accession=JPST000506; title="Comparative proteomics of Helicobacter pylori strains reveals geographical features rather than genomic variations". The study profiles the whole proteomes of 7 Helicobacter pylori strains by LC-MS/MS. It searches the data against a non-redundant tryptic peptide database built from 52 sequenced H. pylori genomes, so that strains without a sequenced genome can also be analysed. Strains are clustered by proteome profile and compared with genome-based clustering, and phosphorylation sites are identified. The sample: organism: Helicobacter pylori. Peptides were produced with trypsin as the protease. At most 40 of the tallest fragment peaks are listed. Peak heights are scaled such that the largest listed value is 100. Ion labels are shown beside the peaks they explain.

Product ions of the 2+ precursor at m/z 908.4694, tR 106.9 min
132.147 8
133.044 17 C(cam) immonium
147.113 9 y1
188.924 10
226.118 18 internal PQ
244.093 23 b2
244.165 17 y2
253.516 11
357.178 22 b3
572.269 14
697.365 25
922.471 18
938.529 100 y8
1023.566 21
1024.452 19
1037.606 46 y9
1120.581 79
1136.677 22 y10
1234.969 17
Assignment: ENLC(cam)YVVPQNELLPK
Probability correct: 0.99
Modifications: carbamidomethylation on C4 | Error: +0.3 ppm | Share of listed intensity explained: 55% | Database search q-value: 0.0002 | Protein: UDP-N-acetylglucosamine--N-acetylmuramyl-(pentapeptide) pyrophosphoryl-undecaprenol N-acetylglucosamine transferase (murG, O25770) | Organism: Helicobacter pylori | Stretches of unproven order: E1-N2, C4-Y5, P8-L13